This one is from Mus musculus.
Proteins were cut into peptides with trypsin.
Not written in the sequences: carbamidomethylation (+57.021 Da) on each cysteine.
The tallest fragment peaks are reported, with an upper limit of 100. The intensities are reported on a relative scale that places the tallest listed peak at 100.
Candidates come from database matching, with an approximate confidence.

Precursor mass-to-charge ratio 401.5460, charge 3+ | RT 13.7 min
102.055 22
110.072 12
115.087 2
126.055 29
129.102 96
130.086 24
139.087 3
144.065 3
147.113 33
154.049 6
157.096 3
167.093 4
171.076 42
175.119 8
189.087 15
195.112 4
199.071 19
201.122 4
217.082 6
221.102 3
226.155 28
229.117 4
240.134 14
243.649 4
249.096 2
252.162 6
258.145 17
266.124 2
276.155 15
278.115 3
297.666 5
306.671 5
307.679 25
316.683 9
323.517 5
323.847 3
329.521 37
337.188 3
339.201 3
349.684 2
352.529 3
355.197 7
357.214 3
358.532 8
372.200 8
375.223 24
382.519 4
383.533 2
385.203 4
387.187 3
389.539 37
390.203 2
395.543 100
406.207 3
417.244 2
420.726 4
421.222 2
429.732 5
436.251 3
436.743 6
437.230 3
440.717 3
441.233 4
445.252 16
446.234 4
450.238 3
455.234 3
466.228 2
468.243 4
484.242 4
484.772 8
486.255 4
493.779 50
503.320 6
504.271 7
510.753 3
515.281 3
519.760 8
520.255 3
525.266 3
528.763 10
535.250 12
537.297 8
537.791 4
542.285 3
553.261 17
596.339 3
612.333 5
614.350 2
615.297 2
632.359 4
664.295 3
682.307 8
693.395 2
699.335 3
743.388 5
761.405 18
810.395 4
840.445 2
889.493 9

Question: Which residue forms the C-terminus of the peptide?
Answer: K = lysine.

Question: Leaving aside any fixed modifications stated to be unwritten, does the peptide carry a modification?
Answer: Nope.

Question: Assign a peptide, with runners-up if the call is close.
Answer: ESPKEEKVEK
How sure: 0.99
Other candidates: -

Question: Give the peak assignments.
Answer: 147.11 y1 | 276.16 y2 | 375.22 y3 | 503.32 y4 | 252.16 y4++ | 632.36 y5 | 316.68 y5++ | 761.41 y6 | 889.49 y7 | 445.25 y7++ | 493.78 y8++ | 329.52 y8+++ | 537.30 y9++ | 358.53 y9+++ | 217.08 b2 | 528.76 b9++ | 129.10 y1-H2O | 130.09 y1-NH3 | 258.15 y2-H2O | 357.21 y3-H2O | 243.65 y4-NH3++ | 614.35 y5-H2O | 307.68 y5-H2O++ | 743.39 y6-H2O | 372.20 y6-H2O++ | 436.25 y7-H2O++ | 436.74 y7-NH3++ | 484.77 y8-H2O++ | 199.07 b2-H2O | 553.26 b5-H2O | 682.31 b6-H2O | 810.40 b7-H2O | 455.23 b8-H2O++ | 519.76 b9-H2O++ | 520.26 b9-NH3++ | 102.06 a1 | 189.09 a2 | 395.54 parent-H2O+++ | 201.12 internal VE-CO | 226.16 internal PK | 229.12 internal VE | 337.19 internal PKE-H2O | 355.20 internal PKE | 387.19 internal KEE | 484.24 internal PKEE | 486.26 internal EEKV | 515.28 internal KEEK | 612.33 internal PKEEK